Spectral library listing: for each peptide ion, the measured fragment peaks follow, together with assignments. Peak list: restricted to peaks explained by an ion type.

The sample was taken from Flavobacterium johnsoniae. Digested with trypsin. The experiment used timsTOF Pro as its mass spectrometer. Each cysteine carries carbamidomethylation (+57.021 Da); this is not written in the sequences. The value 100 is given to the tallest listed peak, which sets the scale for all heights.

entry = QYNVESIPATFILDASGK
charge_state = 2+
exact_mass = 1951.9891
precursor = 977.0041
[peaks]
(292.127,3%) (b2)
(377.182,3%) (YNV internal)
(389.143,7%) (b3-NH3)
(406.171,11%) (b3)
(477.232,12%) (y5)
(488.208,9%) (b4-NH3)
(505.233,15%) (b4)
(616.278,3%) (b5-H2O)
(617.256,9%) (b5-NH3)
(634.283,13%) (b5)
(703.299,9%) (b6-H2O)
(703.396,6%) (y7)
(721.310,18%) (b6)
(816.383,42%) (b7-H2O)
(832.446,3%) (y8-H2O)
(834.401,12%) (b7)
(850.470,11%) (y8)
(912.956,4%) (y17++)
(967.993,20%) (precursor-H2O++)
(1002.499,2%) (b9)
(1119.606,77%) (y11)
(1232.693,10%) (y12)
(1301.695,2%) (y13-H2O)
(1319.708,9%) (y13)
(1448.762,8%) (y14)
(1952.999,100%) (precursor)
How sure: 99%